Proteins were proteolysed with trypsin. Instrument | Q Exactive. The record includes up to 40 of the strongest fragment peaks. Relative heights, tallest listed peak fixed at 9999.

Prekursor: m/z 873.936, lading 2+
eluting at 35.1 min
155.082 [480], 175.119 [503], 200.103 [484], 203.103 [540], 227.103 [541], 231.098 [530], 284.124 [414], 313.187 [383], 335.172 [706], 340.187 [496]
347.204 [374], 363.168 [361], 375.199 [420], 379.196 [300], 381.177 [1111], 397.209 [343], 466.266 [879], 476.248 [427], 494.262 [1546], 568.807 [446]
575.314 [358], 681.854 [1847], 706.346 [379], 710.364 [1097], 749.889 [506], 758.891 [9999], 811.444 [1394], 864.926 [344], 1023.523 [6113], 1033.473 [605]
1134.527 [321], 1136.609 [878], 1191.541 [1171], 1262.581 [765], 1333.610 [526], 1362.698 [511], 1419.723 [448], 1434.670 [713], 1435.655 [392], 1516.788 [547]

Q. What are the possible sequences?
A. TEPGPELPDHVVEATR
Match confidence: secure, 99%

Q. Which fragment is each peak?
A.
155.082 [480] [int. PG], 175.119 [503] [y1], 200.103 [484] [unknown], 203.103 [540] [a2], 227.103 [541] [int. EP], 231.098 [530] [b2], 284.124 [414] [int. EPG], 313.187 [383] [unknown], 335.172 [706] [unknown], 340.187 [496] [int. PEL]
347.204 [374] [y3], 363.168 [361] [unknown], 375.199 [420] [unknown], 379.196 [300] [unknown], 381.177 [1111] [int. EPGP], 397.209 [343] [int. GPEL], 466.266 [879] [unknown], 476.248 [427] [y4], 494.262 [1546] [int. PGPEL], 568.807 [446] [y10++]
575.314 [358] [y5], 681.854 [1847] [y12++], 706.346 [379] [b7-H2O], 710.364 [1097] [y13++], 749.889 [506] [y14-H2O++], 758.891 [9999] [y14++], 811.444 [1394] [y7], 864.926 [344] [parent-H2O++], 1023.523 [6113] [y9], 1033.473 [605] [unknown]
1134.527 [321] [unknown], 1136.609 [878] [y10], 1191.541 [1171] [unknown], 1262.581 [765] [unknown], 1333.610 [526] [unknown], 1362.698 [511] [y12], 1419.723 [448] [y13], 1434.670 [713] [unknown], 1435.655 [392] [unknown], 1516.788 [547] [y14]
Probably mixed in: QAITAAGTGC[+57.0215]AAALDAER/2 at m/z 873.93, with 200.103 -> b2; 313.187 -> b3; 375.199 -> y3; 1033.473 -> y10; 1134.527 -> y11; 1191.541 -> y12; 1262.581 -> y13; 1333.610 -> y14; 1434.670 -> y15